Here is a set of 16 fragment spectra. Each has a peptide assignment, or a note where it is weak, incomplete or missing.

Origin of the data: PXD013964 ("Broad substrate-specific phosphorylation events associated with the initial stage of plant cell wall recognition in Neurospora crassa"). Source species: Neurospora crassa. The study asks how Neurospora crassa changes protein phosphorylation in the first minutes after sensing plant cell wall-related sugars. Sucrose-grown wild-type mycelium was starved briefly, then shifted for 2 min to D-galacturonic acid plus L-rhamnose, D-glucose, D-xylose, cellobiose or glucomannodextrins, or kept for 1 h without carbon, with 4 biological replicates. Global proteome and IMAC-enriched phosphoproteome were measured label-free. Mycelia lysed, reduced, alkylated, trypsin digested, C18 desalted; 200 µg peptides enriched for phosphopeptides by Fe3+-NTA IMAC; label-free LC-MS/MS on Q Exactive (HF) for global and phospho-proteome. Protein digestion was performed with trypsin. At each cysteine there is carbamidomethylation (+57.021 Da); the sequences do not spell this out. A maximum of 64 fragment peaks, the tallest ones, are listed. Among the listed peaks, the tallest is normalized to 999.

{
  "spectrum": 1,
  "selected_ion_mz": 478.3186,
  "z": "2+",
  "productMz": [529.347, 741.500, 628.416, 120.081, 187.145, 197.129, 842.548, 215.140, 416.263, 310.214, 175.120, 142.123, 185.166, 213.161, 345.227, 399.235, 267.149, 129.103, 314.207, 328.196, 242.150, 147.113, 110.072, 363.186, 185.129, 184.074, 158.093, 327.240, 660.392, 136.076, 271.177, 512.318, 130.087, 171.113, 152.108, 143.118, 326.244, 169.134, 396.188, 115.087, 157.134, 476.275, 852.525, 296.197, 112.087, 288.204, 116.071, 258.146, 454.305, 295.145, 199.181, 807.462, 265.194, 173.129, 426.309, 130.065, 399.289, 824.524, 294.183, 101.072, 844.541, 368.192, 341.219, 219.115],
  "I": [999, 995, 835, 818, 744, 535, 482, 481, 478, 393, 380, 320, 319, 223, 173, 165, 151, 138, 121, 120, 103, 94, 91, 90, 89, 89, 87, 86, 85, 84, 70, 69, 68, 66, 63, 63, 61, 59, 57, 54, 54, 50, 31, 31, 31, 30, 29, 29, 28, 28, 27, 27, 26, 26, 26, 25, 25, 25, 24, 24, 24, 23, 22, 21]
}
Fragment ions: 112.09 (R-NH3 immonium), 143.12 (internal GI-CO), 157.13 (internal LA-CO), 158.09 (y1-NH3), 171.11 (internal GI), 175.12 (y1), 185.13 (internal LA), 185.17 (internal LV-CO), 187.15 (a2), 197.13 (b2-H2O), 213.16 (internal LV), 215.14 (b2), 242.15 (internal LAG), 271.18 (y2-NH3), 288.20 (y2), 296.20 (internal TLV-H2O), 310.21 (b3-H2O), 314.21 (internal TLV), 326.24 (internal LVL), 328.20 (y3-NH3), 341.22 (internal VLAG), 345.23 (y3), 399.24 (y4-NH3), 416.26 (y4), 512.32 (y5-NH3), 529.35 (y5), 628.42 (y6), 741.50 (y7), 842.55 (y8)
Assignment: ITLVLAGIR
Confidence: 99%

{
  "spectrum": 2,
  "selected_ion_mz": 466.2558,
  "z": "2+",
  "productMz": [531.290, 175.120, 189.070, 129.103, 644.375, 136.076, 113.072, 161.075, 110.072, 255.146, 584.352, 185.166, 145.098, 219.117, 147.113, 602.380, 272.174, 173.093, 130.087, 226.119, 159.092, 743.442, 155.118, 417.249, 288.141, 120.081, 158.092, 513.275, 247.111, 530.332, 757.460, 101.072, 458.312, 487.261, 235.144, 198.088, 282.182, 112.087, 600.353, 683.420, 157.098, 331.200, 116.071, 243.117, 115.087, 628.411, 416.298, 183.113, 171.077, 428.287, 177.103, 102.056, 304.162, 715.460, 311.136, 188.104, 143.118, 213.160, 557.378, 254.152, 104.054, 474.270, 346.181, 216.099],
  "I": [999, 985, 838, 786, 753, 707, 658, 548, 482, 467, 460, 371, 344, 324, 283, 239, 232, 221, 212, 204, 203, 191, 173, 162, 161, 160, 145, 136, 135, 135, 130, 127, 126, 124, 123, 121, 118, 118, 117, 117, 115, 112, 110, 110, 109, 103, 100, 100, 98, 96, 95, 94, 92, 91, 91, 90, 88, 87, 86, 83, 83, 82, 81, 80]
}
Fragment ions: 104.05 (M immonium), 112.09 (R-NH3 immonium), 158.09 (y1-NH3), 161.08 (a2), 175.12 (y1), 189.07 (b2), 255.15 (y2-NH3), 272.17 (y2), 288.14 (b3), 474.27 (y4), 513.28 (y5-H2O), 531.29 (y5), 644.38 (y6), 743.44 (y7)
Assignment: GMVIGTTPR
Confidence: 99%

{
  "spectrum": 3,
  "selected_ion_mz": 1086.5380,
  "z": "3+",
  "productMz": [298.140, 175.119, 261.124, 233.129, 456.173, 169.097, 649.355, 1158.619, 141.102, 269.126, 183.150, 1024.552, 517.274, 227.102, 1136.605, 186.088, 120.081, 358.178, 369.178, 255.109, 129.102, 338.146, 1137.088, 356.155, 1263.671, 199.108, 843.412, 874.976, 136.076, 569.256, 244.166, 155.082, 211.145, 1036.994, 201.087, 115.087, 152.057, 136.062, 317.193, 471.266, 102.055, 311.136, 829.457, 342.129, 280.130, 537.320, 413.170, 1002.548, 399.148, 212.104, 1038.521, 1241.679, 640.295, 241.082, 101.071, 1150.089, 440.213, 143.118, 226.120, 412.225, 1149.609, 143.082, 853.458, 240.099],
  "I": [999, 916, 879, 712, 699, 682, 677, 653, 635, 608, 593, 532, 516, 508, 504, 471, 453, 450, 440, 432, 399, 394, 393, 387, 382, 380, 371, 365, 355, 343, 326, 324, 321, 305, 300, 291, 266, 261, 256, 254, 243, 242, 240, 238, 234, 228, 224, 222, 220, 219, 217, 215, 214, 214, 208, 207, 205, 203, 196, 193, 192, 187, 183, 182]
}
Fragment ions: 136.08 (Y immonium), 175.12 (y1), 186.09 (b2), 255.11 (b3-H2O), 269.13 (internal PGN), 356.16 (b4-H2O), 358.18 (internal PYP), 649.36 (y12²⁺), 829.46 (y8), 874.98 (y17-H3PO4²⁺), 1024.55 (y20-H3PO4²⁺), 1158.62 (y23-H3PO4²⁺), 1263.67 (y25-H3PO4²⁺)
Assignment: ANSTPYPLPGNPTTPLATS[+79.9663]PNTRPLANTSAR
Confidence: 75%
Alternatives: ANSTPYPLPGNPTTPLAT[+79.9663]SPNTRPLANTSAR - 10%
The fragments leave the site open.

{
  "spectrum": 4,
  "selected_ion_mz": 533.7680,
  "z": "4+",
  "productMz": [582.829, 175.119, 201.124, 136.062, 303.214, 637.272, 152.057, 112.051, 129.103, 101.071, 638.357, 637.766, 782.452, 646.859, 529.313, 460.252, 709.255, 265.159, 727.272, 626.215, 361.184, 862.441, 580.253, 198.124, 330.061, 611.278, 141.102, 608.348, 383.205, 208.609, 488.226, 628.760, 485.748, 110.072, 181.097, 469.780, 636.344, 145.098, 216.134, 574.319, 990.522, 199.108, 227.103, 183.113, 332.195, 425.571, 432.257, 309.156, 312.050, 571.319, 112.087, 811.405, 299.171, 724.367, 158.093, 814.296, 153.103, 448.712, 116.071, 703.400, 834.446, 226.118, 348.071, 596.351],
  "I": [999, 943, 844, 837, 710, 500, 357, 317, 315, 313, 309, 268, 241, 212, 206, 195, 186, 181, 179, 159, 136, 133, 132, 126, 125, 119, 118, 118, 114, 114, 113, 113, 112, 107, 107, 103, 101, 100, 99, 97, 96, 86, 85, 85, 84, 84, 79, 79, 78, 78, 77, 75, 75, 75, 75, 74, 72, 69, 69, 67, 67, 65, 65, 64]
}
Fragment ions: 101.07 (Q immonium), 112.09 (R-NH3 immonium), 158.09 (y1-NH3), 175.12 (y1), 198.12 (b2-H2O), 199.11 (b2-NH3), 216.13 (b2), 265.16 (y4²⁺), 299.17 (b3-H3PO4), 303.21 (y2), 383.21 (internal PER), 432.26 (y3), 469.78 (y8²⁺), 529.31 (y4), 574.32 (y10-NH3²⁺), 582.83 (y10²⁺), 626.22 (b5), 636.34 (internal PERPGV), 646.86 (y11²⁺), 703.40 (y12²⁺), 709.26 (b6-H2O), 727.27 (b6), 782.45 (y7)
Assignment: KST[+79.9663]NDTIQPERPGVPEKR
Confidence: 75%
Alternatives: KS[+79.9663]TNDTIQPERPGVPEKR - 20%
The fragments leave the site open.

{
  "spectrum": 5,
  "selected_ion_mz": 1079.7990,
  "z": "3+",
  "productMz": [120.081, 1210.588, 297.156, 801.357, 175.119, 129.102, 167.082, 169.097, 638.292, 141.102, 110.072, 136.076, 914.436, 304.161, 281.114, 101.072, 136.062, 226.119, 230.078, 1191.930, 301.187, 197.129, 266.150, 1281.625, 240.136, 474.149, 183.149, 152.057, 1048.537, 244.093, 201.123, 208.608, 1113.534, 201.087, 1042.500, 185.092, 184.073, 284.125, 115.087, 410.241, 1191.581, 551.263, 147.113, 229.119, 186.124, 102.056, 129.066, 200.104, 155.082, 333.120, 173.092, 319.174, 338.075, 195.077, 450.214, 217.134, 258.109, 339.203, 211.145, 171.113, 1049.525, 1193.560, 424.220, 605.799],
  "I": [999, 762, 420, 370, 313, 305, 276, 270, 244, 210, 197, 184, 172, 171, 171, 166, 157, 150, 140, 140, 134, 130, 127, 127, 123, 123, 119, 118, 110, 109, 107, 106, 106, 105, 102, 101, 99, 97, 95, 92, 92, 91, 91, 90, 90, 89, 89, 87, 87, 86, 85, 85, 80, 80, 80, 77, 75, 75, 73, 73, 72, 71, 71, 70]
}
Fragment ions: 101.07 (Q immonium), 110.07 (H immonium), 120.08 (F immonium), 136.08 (Y immonium), 141.10 (internal AP-CO), 169.10 (internal AP), 171.11 (internal GI), 175.12 (y1), 200.10 (internal AQ), 201.12 (internal VT), 229.12 (internal ID), 230.08 (internal DN), 240.14 (internal APA), 244.09 (internal DQ), 258.11 (b3-H3PO4), 297.16 (internal PAQ), 319.17 (y3), 338.08 (b3-H2O), 410.24 (internal PAQL), 450.21 (y4), 551.26 (y5), 605.80 (y11²⁺), 638.29 (y6), 801.36 (y7), 914.44 (y8), 1042.50 (y9), 1113.53 (y10), 1193.56 (y11-NH3), 1210.59 (y11), 1281.63 (y12)
Assignment: S[+79.9663]STFIDGIHDVTDQDNMAPAQLYSTMSGR
Confidence: 50%
Alternatives: SS[+79.9663]TFIDGIHDVTDQDNMAPAQLYSTMSGR - 20%; SST[+79.9663]FIDGIHDVTDQDNMAPAQLYSTMSGR - 20%
The fragments leave the site open.

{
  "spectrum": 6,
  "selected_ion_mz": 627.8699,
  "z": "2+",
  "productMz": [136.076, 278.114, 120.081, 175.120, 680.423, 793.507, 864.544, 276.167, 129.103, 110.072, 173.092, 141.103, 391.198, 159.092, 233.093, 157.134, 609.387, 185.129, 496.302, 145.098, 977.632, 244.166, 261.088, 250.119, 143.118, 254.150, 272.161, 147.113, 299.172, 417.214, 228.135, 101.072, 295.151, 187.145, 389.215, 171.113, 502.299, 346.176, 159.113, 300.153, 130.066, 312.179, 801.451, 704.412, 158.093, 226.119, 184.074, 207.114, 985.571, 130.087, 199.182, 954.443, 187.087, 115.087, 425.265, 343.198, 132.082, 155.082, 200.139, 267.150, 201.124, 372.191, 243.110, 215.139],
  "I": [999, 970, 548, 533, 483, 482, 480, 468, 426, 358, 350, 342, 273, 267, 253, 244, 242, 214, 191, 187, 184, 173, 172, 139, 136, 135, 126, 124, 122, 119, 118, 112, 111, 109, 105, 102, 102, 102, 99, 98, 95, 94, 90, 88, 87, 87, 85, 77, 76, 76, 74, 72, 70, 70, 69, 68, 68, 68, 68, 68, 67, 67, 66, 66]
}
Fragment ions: 110.07 (H immonium), 136.08 (Y immonium), 157.13 (internal LA-CO), 158.09 (y1-NH3), 175.12 (y1), 185.13 (internal LA), 200.14 (internal NL-CO), 228.14 (internal NL), 250.12 (a2), 261.09 (b2-NH3), 278.11 (b2), 295.15 (y2-NH3), 299.17 (internal NLA), 312.18 (y2), 391.20 (b3), 425.27 (y3), 496.30 (y4), 609.39 (y5), 680.42 (y6), 793.51 (y7), 864.54 (y8), 977.63 (y9)
Assignment: YNLALALALHR
Confidence: 99%

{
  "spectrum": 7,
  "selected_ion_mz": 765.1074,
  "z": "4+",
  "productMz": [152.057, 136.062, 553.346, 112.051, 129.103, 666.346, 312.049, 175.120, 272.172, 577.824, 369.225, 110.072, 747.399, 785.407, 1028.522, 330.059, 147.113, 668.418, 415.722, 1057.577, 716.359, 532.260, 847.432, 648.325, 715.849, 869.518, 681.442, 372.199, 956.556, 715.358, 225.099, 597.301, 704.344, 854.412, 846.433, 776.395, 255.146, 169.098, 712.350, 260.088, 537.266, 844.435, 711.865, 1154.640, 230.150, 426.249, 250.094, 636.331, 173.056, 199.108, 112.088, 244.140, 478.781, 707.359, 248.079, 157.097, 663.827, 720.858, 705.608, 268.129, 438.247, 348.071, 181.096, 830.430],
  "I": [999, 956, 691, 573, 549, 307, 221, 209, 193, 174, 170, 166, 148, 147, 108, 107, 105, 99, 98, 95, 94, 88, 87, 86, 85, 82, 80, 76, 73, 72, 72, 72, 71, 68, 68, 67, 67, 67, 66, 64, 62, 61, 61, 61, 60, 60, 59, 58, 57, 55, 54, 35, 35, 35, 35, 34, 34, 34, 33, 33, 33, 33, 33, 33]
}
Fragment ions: 110.07 (H immonium), 112.09 (R-NH3 immonium), 175.12 (y1), 244.14 (b2), 255.15 (y2-NH3), 272.17 (y2), 426.25 (b4-H3PO4), 478.78 (y9²⁺), 553.35 (y5), 577.82 (y11²⁺), 663.83 (b11-H3PO4²⁺), 681.44 (y6), 711.87 (y13²⁺), 720.86 (b13-H3PO4²⁺), 869.52 (y8), 956.56 (y9), 1154.64 (y11)
Assignment: RSS[+79.9663]IHQQQQHNGGPTS[+79.9663]PTSSTKPALPR
Confidence: 65%
Alternatives: RSS[+79.9663]IHQQQQHNGGPT[+79.9663]SPTSSTKPALPR - 10%; RS[+79.9663]SIHQQQQHNGGPTS[+79.9663]PTSSTKPALPR - 10%
The fragments leave the site open.

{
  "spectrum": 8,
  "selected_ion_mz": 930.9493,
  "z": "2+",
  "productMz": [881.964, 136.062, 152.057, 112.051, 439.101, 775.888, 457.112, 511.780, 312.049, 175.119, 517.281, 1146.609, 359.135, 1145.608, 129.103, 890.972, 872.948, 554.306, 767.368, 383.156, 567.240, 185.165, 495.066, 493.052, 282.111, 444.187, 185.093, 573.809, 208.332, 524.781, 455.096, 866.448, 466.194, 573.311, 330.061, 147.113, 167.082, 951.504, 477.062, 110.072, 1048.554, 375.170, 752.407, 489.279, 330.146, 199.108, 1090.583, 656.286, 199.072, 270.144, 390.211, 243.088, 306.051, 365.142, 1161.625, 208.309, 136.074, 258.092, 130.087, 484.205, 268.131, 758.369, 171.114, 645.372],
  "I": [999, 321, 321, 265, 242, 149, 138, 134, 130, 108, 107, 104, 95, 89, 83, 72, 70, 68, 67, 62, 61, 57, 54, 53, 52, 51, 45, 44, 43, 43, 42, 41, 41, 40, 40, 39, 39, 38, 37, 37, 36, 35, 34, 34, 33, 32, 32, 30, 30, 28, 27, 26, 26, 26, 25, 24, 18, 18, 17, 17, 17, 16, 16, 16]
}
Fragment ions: 175.12 (y1), 185.17 (a2), 390.21 (y4), 489.28 (y5), 511.78 (y11-H3PO4²⁺), 656.29 (y6), 752.41 (y8-H3PO4), 775.89 (y17-H3PO4²⁺), 866.45 (y10-H3PO4), 881.96 (prec-H3PO4²⁺), 1090.58 (b12-H2O)
Assignment: IVPTSAGDRGGPPS[+79.9663]VGASR
Confidence: 90%

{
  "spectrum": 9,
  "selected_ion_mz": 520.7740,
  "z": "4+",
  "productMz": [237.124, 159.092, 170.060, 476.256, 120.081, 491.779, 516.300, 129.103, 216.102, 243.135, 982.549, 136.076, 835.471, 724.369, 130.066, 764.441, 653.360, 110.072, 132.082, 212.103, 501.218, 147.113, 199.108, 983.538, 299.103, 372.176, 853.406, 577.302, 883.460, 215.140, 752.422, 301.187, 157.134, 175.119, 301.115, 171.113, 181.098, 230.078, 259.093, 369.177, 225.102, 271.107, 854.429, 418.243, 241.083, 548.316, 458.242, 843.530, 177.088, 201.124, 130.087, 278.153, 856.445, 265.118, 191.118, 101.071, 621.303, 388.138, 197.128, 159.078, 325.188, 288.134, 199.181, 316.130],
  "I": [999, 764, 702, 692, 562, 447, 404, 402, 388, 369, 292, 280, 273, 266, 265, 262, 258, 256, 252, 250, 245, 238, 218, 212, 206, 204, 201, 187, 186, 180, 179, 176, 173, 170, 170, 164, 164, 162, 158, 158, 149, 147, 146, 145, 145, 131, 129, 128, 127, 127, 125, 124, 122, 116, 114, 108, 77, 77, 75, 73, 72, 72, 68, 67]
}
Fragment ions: 120.08 (F immonium), 129.10 (y1-H2O), 130.09 (y1-NH3), 147.11 (y1), 215.14 (a2), 243.14 (b2), 301.12 (internal ADN), 372.18 (b3), 388.14 (internal EEE), 418.24 (y7²⁺), 491.78 (y8²⁺), 501.22 (b4), 548.32 (y9²⁺), 764.44 (y6), 835.47 (y7), 982.55 (y8)
Assignment: IEEELADNAIFAGEKFRK
Confidence: 90%

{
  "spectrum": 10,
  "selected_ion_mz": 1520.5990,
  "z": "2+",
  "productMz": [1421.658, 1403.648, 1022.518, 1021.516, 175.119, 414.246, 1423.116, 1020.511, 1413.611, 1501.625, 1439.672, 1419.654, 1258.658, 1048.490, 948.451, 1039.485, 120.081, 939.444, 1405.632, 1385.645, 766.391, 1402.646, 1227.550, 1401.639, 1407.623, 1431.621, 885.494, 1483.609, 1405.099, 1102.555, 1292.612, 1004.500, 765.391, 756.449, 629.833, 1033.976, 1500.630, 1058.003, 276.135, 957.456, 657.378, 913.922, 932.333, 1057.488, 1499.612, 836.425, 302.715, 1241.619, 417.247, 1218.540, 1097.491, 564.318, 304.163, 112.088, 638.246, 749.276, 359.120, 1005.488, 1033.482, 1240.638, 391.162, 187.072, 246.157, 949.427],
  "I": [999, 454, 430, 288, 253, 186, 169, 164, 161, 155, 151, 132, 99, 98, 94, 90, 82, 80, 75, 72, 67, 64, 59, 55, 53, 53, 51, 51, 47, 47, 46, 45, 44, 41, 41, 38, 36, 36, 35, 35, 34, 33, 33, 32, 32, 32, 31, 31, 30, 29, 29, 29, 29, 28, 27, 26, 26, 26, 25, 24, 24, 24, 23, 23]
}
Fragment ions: 112.09 (R-NH3 immonium), 120.08 (F immonium), 175.12 (y1), 246.16 (y2), 276.14 (b2), 391.16 (b3), 414.25 (y4), 657.38 (y6), 749.28 (b6), 756.45 (y7), 885.49 (y8), 932.33 (b8-NH3), 1240.64 (y11-H2O), 1241.62 (y11-NH3), 1258.66 (y11)
Assignment: FQDNEDAEPS[+79.9663]EGESS[+79.9663]PFEEVSRPAAR
Confidence: 50%
Alternatives: FQDNEDAEPSEGES[+79.9663]S[+79.9663]PFEEVSRPAAR - 35%
The fragments leave the site open.

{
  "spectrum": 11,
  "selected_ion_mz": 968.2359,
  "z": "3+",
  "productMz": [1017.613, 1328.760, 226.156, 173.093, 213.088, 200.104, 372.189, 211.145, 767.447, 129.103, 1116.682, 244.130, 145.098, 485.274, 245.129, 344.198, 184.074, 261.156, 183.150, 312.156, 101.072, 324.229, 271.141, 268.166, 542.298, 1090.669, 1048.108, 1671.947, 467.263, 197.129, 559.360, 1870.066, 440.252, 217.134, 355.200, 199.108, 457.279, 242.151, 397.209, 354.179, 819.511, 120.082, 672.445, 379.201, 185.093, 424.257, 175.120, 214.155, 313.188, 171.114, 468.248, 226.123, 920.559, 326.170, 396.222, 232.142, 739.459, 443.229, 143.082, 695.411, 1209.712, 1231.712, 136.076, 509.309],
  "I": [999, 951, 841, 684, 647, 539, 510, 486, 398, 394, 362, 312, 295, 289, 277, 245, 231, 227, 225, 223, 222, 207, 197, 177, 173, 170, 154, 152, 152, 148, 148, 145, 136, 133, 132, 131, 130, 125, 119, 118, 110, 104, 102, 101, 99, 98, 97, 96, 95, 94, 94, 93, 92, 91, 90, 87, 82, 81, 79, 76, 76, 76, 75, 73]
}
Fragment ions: 101.07 (Q immonium), 120.08 (F immonium), 143.08 (internal AA), 145.10 (a2), 171.11 (internal IG), 173.09 (b2), 175.12 (y1), 183.15 (internal LP-CO), 185.09 (internal PD-CO), 197.13 (internal VP), 199.11 (internal PT), 200.10 (internal AQ), 211.15 (internal LP), 213.09 (internal PD), 214.16 (internal QL-CO), 217.13 (internal PF-CO), 226.12 (b3-H2O), 226.16 (internal PK), 232.14 (y2), 242.15 (internal QL), 244.13 (b3), 245.13 (internal PF), 271.14 (internal AAQ), 312.16 (internal VPD), 313.19 (internal AQL), 324.23 (internal LPL), 344.20 (internal PFV), 354.18 (b4-H2O), 372.19 (b4), 424.26 (internal PKPT), 443.23 (internal PTPF), 457.28 (a5), 467.26 (b5-H2O), 468.25 (b5-NH3), 485.27 (b5), 509.31 (y9²⁺), 542.30 (internal PTPFV), 559.36 (y5), 672.45 (y6), 695.41 (b7), 819.51 (y7), 920.56 (y8), 1017.61 (y9), 1048.11 (y19²⁺), 1116.68 (y10), 1209.71 (y22²⁺), 1231.71 (y11), 1328.76 (y12), 1671.95 (y15), 1870.07 (y17)
Assignment: TAAQLPLIPKPTPFVPDVPTFLTLIGR
Confidence: 99%

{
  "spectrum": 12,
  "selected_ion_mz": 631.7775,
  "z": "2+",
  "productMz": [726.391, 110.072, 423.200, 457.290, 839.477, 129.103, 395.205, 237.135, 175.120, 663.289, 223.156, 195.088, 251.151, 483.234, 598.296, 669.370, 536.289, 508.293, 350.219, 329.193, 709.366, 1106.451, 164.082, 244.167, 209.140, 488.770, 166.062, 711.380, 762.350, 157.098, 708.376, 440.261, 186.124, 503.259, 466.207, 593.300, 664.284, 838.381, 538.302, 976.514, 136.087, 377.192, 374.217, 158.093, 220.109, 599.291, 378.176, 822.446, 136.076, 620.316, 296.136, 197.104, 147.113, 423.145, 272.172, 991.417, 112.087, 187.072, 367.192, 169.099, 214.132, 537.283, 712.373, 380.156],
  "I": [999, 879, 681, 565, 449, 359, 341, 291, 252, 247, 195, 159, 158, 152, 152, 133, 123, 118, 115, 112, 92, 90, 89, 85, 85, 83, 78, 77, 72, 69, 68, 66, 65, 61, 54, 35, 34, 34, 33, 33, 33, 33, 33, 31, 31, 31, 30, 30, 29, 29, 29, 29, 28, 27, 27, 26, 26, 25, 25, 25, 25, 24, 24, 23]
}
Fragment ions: 112.09 (R-NH3 immonium), 129.10 (a2), 157.10 (b2), 158.09 (y1-NH3), 175.12 (y1), 374.22 (y3), 503.26 (y4), 663.29 (y5), 762.35 (y6), 991.42 (y8), 1106.45 (y9)
Assignment: GVDDNVCEQAR
Confidence: 90%

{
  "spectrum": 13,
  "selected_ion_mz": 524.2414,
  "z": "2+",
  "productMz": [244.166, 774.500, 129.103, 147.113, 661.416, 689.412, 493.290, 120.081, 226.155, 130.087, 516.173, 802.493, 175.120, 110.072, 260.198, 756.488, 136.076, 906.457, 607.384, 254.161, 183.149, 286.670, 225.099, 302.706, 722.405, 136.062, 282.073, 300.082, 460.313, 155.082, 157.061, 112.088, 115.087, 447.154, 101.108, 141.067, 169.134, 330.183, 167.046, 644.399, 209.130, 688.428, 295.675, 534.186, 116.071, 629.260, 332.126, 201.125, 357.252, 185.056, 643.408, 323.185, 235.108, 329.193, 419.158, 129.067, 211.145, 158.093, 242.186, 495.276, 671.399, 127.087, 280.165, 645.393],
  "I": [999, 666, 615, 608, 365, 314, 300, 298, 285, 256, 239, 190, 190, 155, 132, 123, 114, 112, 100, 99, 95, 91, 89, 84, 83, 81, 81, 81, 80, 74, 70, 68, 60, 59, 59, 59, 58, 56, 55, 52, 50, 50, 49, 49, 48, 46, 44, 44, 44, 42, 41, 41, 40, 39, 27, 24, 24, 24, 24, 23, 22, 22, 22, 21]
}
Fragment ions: 101.11 (K immonium), 120.08 (F immonium), 129.10 (y1-H2O), 130.09 (y1-NH3), 141.07 (b2-H3PO4), 147.11 (y1), 242.19 (y2-H2O), 260.20 (y2), 460.31 (y4), 607.38 (y5), 722.41 (y6)
Assignment: AS[+79.9663]SDFSLLK
Confidence: 90%
Alternatives: ASS[+79.9663]DFSLLK - 10%
The fragments leave the site open.

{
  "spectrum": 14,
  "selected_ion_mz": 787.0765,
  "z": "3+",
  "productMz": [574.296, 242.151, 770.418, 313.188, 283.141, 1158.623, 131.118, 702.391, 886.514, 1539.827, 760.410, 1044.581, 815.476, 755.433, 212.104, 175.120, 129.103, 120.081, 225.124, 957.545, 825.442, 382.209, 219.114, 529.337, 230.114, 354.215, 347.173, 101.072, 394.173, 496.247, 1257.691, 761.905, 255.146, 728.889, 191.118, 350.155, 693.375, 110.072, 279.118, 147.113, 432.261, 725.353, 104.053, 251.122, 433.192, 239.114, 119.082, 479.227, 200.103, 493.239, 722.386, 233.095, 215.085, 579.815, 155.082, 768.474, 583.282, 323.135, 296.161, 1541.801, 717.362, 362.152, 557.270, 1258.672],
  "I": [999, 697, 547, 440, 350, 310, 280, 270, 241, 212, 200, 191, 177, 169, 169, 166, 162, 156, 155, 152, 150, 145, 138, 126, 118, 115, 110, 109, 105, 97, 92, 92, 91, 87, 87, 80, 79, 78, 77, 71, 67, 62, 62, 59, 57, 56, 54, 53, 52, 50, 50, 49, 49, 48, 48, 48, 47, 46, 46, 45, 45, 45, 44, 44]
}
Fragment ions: 101.07 (Q immonium), 104.05 (M immonium), 120.08 (F immonium), 155.08 (internal PG), 175.12 (y1), 191.12 (internal AF-CO), 200.10 (internal QA), 212.10 (internal PGG), 215.09 (internal MT-H2O), 219.11 (internal AF), 225.12 (b2-NH3), 230.11 (internal TQ), 233.10 (internal MT), 242.15 (b2), 251.12 (internal FM-CO), 279.12 (internal FM), 283.14 (internal QPG), 296.16 (b3-NH3), 313.19 (b3), 347.17 (internal QAF), 350.16 (internal AFM), 382.21 (internal PGGAV), 557.27 (y5-NH3), 574.30 (y5), 579.82 (y11²⁺), 693.38 (y14²⁺), 702.39 (y6), 761.91 (y16-NH3²⁺), 770.42 (y16²⁺), 815.48 (y7), 825.44 (y17-H2O²⁺), 886.51 (y8), 957.55 (y9), 1044.58 (y10), 1158.62 (y11), 1257.69 (y12), 1539.83 (y16)
Assignment: LQAFMTQPGGAVNSAALKPTNSR
Confidence: 99%

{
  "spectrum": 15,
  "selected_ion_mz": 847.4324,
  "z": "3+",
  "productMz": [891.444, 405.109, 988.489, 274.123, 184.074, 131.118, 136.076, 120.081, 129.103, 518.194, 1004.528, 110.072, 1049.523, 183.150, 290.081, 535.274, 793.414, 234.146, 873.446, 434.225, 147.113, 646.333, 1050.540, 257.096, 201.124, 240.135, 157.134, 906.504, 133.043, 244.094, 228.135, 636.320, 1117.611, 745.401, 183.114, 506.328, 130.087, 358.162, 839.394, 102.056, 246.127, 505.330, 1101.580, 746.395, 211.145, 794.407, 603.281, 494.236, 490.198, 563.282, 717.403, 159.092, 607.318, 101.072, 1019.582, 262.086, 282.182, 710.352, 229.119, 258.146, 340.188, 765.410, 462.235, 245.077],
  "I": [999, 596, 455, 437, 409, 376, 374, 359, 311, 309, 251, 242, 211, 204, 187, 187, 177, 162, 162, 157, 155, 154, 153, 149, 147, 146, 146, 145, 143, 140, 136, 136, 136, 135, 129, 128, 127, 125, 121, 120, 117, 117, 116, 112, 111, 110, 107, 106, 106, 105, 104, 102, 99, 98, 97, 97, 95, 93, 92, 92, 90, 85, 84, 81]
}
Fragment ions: 101.07 (Q immonium), 102.06 (E immonium), 120.08 (b2-NH3²⁺), 129.10 (y1-H2O), 130.09 (y1-NH3), 136.08 (Y immonium), 147.11 (y1), 159.09 (W immonium), 258.15 (y2-H2O), 340.19 (internal PIE), 462.24 (y3), 563.28 (y4), 646.33 (b5), 710.35 (y5), 717.40 (a6), 745.40 (b6), 746.40 (b12²⁺), 839.39 (y6), 988.49 (b8), 1049.52 (y8), 1101.58 (b9)
Assignment: VRDFQVQDIINYPIEFTWEK
Confidence: 99%

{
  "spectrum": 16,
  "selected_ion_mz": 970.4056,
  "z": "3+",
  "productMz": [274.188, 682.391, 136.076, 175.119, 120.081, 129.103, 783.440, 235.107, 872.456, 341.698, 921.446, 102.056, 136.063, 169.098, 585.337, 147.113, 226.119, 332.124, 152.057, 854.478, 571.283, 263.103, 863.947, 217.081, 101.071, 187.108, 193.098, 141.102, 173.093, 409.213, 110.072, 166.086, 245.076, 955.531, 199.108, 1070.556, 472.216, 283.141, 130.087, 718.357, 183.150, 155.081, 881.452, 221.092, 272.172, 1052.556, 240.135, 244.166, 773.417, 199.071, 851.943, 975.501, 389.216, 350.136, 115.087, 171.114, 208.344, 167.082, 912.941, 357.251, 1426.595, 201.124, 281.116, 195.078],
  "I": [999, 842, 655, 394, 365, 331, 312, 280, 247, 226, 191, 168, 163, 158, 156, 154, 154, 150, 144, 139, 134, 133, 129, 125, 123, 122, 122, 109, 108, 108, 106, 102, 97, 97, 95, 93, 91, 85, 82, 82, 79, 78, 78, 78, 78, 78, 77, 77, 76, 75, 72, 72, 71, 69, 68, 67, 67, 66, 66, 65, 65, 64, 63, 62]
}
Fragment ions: 102.06 (E immonium), 120.08 (F immonium), 136.08 (Y immonium), 155.08 (internal TA-H2O), 171.11 (internal TP-CO), 173.09 (internal TA), 175.12 (y1), 193.10 (internal GY-CO), 199.07 (internal DT-H2O), 199.11 (internal TP), 201.12 (internal SL), 217.08 (internal DT), 221.09 (internal GY), 235.11 (a2), 245.08 (internal DE), 263.10 (b2), 274.19 (y2), 332.12 (b3-H2O), 341.70 (y6²⁺), 350.14 (b3), 389.22 (y3), 409.21 (internal PPVD), 585.34 (y5), 682.39 (y6), 783.44 (y7), 854.48 (y8), 955.53 (y9), 1070.56 (y10)
Assignment: DFSLKDT[+79.9663]DDEDEEGYDTATPPVDVR
Confidence: 45%
Alternatives: DFSLKDTDDEDEEGY[+79.9663]DTATPPVDVR - 35%; DFS[+79.9663]LKDTDDEDEEGYDTATPPVDVR - 10%
The fragments leave the site open.